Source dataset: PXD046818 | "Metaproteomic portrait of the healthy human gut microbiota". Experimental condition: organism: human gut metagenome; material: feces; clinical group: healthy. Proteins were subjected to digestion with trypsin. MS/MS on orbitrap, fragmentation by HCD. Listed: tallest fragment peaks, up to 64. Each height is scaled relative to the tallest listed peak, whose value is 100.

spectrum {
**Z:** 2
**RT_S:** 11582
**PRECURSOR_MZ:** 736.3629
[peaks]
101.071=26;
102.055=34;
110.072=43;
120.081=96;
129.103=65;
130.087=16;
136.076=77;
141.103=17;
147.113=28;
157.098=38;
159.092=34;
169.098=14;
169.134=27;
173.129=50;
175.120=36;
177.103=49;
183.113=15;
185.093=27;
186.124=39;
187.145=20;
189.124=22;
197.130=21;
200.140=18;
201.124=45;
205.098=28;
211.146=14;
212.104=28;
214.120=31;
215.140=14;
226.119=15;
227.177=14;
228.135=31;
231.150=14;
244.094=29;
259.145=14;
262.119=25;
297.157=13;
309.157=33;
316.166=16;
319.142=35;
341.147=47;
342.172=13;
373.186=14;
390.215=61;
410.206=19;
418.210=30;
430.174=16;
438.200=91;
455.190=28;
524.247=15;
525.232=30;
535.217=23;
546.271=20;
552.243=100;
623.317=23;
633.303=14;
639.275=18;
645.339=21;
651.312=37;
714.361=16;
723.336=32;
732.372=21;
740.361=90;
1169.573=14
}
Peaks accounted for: 101.071 imm(Q); 102.055 imm(E); 120.081 imm(F); 177.103 a2; 189.124 y2; 205.098 b2; 214.120 GGV internal; 262.119 b3; 309.157 PPN internal; 319.142 b4; 341.147 PNE internal; 390.215 a5; 418.210 b5; 438.200 PPNE internal; 455.190 PNEN internal; 546.271 b6; 552.243 PPNEN internal; 645.339 b7; 651.312 PPNENV internal; 714.361 b8-H2O; 723.336 y7-NH3; 732.372 b8; 740.361 y7; 1169.573 b12
Suggested sequence: GFGGVQVSPPNENVA (99%)
Error: +0.6 ppm
Bonds covered: 9 of 14
Specificity: one end was not made by the enzyme
Stretches of unproven order: G1-F2, P9-E12, V14-A15